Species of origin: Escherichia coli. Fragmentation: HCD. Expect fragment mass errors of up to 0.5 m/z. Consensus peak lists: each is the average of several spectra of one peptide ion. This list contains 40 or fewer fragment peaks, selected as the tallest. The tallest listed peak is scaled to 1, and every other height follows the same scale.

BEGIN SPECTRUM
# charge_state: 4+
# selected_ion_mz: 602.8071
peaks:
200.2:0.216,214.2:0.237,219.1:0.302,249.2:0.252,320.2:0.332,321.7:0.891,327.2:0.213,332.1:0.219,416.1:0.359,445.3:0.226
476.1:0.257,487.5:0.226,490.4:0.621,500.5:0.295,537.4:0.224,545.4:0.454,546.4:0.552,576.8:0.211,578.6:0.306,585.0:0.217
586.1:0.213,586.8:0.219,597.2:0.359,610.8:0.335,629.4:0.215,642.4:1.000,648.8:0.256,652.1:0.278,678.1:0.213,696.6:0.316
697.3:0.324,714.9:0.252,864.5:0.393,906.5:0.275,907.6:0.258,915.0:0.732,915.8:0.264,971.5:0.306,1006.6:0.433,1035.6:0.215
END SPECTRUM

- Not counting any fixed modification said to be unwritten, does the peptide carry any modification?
  Yes, record oxidation on M2.

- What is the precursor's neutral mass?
  First m/z − 1.00728, then × 4: 2407.199 Da.

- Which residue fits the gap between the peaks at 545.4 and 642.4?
  The two peaks differ by 97.0; this matches proline (P), residue mass 97.1.

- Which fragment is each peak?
  b2	249.2
b3	320.2
y6²⁺	321.7
y9²⁺	490.4
y5	545.4
y15³⁺	576.8
y16³⁺	610.8
y6	642.4
y12²⁺ or y18³⁺	697.3
y15²⁺	864.5
y16²⁺	915.0
y17²⁺	971.5

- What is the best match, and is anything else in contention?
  {"TM[Oxidation]AFLTSTFHYLLSHPAIADR": 0.99}

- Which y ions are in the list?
  y5, y6, y9, y15, y16 and y17.

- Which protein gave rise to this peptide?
  ATP-dependent RNA helicase RhlB (rhlB, P0A8J8), residues 60 to 80.

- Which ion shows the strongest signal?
  m/z 642.4 is labelled y6, which refers to the last 6 residues (PAIADR), charge 1+.

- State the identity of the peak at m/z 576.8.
  The peak at m/z 576.8 is the ion y15³⁺, which here means the last 15 residues (STFHYLLSHPAIADR), charge 3+.